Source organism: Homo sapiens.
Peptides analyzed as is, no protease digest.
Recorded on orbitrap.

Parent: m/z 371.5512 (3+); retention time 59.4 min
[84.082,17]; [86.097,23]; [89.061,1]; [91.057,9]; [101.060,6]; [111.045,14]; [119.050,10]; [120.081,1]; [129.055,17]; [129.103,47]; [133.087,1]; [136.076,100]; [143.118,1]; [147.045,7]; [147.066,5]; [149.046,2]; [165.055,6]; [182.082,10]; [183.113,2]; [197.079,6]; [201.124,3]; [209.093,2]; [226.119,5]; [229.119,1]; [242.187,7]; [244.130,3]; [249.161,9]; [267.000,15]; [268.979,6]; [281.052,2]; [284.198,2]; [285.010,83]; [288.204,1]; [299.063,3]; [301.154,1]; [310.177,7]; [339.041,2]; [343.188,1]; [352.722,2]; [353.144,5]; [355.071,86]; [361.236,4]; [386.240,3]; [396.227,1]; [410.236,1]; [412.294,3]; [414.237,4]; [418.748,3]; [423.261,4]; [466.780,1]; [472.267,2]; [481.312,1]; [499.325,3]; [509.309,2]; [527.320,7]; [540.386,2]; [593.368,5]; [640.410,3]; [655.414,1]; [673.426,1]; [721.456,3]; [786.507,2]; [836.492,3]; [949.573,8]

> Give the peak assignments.
y1 +Y	182.082
y2 +K	310.177
y3 +L	423.261
y5 +GI	593.368
y6 +K	721.456
y6++	361.236
y7 +D	836.492
y7++	418.748
y8 +L	949.573
y6-NH3++	352.722
y7-NH3++	410.236
y8-NH3++	466.780
a2	249.161
int. GIL	284.198
int. DKG	301.154
int. KGIL	412.294
int. LDKG	414.237
imm. K-NH3	84.082
imm. L/I	86.097
imm. Y	136.076

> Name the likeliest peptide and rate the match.
- YLDKGILKY (secure)

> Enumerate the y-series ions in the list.
y1, y2, y3, y5, y6, y7 and y8.

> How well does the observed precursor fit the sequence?
Theoretical m/z 371.5499; mass error +3.6 ppm.